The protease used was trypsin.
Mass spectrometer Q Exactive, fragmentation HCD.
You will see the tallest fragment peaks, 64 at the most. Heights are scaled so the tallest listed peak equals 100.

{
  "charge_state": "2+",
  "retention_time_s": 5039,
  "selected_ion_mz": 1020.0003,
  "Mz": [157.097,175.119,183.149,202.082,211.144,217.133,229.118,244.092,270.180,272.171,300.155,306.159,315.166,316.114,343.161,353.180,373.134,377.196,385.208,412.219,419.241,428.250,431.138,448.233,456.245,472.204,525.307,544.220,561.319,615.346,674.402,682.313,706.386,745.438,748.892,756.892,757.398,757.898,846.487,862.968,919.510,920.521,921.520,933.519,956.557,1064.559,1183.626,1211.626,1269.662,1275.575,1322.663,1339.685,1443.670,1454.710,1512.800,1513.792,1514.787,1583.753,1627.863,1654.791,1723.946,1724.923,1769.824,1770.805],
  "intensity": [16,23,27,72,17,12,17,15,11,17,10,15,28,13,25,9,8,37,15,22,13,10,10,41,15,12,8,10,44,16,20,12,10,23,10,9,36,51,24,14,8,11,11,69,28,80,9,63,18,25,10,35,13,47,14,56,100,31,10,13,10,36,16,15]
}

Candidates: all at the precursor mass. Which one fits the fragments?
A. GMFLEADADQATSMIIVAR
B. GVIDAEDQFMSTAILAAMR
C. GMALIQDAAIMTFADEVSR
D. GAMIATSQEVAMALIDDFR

Answer: B

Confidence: 0.99
Fragment annotation:
mz,ion
175.12,y(1)
306.16,y(2)
377.20,y(3)
448.23,y(4)
561.32,y(5)
674.40,y(6)
745.44,y(7)
846.49,y(8)
933.52,y(9)
1064.56,y(10)
1211.63,y(11)
1339.69,y(12)
1454.71,y(13)
1583.75,y(14)
1654.79,y(15)
1769.82,y(16)
157.10,b(2)
270.18,b(3)
385.21,b(4)
456.25,b(5)
1322.66,y(12)-NH3
428.25,a(5)
229.12,ID internal
244.09,DQ internal
300.16,IDA internal
316.11,DAE internal
373.13,EDQ internal
431.14,DAED internal